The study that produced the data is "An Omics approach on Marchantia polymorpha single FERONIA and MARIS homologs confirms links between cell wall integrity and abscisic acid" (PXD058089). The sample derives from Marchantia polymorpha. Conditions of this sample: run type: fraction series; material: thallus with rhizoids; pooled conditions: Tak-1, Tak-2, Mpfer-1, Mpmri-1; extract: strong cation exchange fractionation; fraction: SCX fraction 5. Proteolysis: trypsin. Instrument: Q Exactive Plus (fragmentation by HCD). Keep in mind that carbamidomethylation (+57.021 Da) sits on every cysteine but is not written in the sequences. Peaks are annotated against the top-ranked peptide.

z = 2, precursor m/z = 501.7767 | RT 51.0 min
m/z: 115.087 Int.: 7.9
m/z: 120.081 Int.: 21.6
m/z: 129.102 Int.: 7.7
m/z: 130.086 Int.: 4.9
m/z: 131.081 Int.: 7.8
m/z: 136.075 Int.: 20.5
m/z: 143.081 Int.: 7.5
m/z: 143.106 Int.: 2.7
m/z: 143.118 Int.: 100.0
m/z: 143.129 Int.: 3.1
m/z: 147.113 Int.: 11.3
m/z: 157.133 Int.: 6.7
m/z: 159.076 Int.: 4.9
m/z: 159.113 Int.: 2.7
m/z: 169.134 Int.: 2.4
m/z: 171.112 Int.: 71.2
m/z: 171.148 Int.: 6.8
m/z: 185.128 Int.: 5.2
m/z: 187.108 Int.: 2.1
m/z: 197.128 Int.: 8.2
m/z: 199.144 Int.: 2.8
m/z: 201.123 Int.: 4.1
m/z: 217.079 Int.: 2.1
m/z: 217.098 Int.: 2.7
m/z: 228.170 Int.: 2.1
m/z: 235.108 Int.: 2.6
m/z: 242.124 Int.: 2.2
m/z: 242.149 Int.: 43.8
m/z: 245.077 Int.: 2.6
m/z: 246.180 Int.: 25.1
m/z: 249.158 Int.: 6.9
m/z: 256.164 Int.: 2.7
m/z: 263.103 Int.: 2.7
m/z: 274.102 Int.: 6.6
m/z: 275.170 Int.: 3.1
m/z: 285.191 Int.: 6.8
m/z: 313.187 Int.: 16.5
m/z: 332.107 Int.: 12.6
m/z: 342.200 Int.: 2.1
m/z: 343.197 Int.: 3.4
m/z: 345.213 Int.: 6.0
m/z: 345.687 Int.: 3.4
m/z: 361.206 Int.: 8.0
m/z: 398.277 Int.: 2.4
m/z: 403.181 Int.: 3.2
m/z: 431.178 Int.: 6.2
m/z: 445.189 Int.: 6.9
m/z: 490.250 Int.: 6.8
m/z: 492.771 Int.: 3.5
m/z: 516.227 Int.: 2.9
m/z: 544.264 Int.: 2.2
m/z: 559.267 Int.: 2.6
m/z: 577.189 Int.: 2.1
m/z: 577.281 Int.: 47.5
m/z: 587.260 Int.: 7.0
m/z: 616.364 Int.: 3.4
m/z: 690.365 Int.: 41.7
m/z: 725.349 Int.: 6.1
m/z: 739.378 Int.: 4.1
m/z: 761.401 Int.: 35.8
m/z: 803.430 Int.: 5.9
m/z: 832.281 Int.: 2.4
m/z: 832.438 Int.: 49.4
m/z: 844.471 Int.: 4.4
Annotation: 147.113 -> y1 +K, 246.180 -> y2 +V, 361.206 -> y3 +D, 490.250 -> y4 +E, 577.281 -> y5 +S, 690.365 -> y6 +I, 345.687 -> y6(2+), 761.401 -> y7 +A, 832.438 -> y8 +A, 171.112 -> b2 +GL, 242.149 -> b3 +A, 313.187 -> b4 +A, 129.102 -> y1-18, 130.086 -> y1-17, 228.170 -> y2-18, 343.197 -> y3-18, 559.267 -> y5-18, 143.118 -> a2, 285.191 -> a4, 492.771 -> precursor-18(2+), 115.087 -> internal-AA-28, 143.081 -> internal-AA, 157.133 -> internal-LA-28, 185.128 -> internal-LA, 201.123 -> internal-IS, 217.079 -> internal-SE, 245.077 -> internal-ED, 256.164 -> internal-LAA, 332.107 -> internal-SED, 431.178 -> internal-SEDV, 445.189 -> internal-ISED
Top candidate: GLAAISEDVK, probability 99%
Chemical formula: C43H75N11O16 | Theoretical neutral mass: 1001.5393 Da | Share of listed intensity explained: 77% | Observed mass: 1001.539 Da | Stretches of unproven order: G1-L2